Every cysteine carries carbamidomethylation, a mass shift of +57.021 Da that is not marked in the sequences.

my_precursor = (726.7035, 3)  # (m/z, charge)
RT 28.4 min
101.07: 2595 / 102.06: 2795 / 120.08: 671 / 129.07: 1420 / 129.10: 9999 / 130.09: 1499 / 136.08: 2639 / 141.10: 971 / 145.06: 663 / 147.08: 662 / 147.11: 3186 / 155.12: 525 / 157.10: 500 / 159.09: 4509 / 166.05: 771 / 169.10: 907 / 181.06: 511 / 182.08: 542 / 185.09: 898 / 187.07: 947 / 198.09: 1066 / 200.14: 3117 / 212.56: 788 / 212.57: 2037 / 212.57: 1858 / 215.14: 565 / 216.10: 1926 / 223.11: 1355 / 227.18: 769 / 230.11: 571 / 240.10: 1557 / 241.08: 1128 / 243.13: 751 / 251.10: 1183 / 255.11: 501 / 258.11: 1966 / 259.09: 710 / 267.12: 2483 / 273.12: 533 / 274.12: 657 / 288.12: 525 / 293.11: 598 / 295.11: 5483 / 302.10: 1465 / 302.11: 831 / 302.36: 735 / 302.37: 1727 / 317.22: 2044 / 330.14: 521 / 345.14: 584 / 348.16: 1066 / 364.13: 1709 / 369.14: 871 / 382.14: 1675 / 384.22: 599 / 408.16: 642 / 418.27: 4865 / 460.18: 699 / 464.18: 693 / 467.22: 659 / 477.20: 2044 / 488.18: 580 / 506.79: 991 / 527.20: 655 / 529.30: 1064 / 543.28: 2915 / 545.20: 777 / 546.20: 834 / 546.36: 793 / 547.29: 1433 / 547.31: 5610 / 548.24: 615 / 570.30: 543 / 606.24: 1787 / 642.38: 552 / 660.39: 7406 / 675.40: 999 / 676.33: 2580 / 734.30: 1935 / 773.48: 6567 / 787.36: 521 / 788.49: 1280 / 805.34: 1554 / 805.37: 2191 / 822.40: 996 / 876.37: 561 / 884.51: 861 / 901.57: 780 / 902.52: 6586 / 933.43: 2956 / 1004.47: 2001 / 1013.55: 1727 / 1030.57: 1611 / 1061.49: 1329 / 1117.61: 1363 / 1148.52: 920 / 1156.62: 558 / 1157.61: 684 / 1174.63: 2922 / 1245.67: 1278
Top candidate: KAPSYEEQAGSQELLETGIK [almost certain, 99%]
Monoisotopic mass: 2177.0852 Da | Precursor mass error: +1.6 ppm | Intensity explained: 71% | Cleavages seen: 16 of 19 | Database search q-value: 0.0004 | Source protein: ATP synthase subunit beta (atpD, Q5ZRA1) | Taxon: Legionella pneumophila | Order not fixed by the main ion series: K1-A2, P3-S4, G18-I19
Fragment assignments:
147.11 → y1
317.22 → y3
418.27 → y4
547.31 → y5
660.39 → y6
773.48 → y7
902.52 → y8
1030.57 → y9
1117.61 → y10
1174.63 → y11
1245.67 → y12
200.14 → b2
384.22 → b4
547.29 → b5
676.33 → b6
805.37 → b7
933.43 → b8
467.22 → b8++
1004.47 → b9
1061.49 → b10
1148.52 → b11
129.10 → y1-H2O
130.09 → y1-NH3
529.30 → y5-H2O
642.38 → y6-H2O
884.51 → y8-H2O
1013.55 → y9-NH3
506.79 → y9-H2O++
1156.62 → y11-H2O
1157.61 → y11-NH3
787.36 → b7-H2O
129.07 → AG internal
141.10 → AP-CO internal
145.06 → GS internal
157.10 → PS-CO internal
169.10 → AP internal
185.09 → PS internal
198.09 → SQ-H2O internal
215.14 → EL-CO internal
216.10 → SQ internal
223.11 → SY-CO internal
227.18 → LL internal
230.11 → EQ-CO internal
240.10 → EQ-H2O internal
241.08 → EE-H2O internal
243.13 → EL internal
251.10 → SY internal
255.11 → GSQ-H2O internal
258.11 → EQ internal
259.09 → EE internal
273.12 → GSQ internal
288.12 → ETG internal
293.11 → YE internal
330.14 → PSY-H2O internal
345.14 → SQE internal
348.16 → PSY internal
477.20 → PSYE internal
606.24 → PSYEE internal
734.30 → PSYEEQ internal
101.07 → Imm-Q
102.06 → Imm-E
136.08 → Imm-Y

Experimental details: The specimen is from Legionella pneumophila. The study asks how transmembrane-domain effectors of Legionella pneumophila are secreted by the type IVb (Dot/Icm) secretion system. Bacterial crude membranes were separated on a sucrose density gradient into 12 fractions, and fractions were analysed by in-gel digestion and LC-MS/MS to profile effector localisation. Some inner membrane samples were urea-extracted before analysis. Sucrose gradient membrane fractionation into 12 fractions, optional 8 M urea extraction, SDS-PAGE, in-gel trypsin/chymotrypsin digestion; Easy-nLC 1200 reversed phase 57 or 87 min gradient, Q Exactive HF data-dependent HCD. enzyme=trypsin. Frag. method: HCD.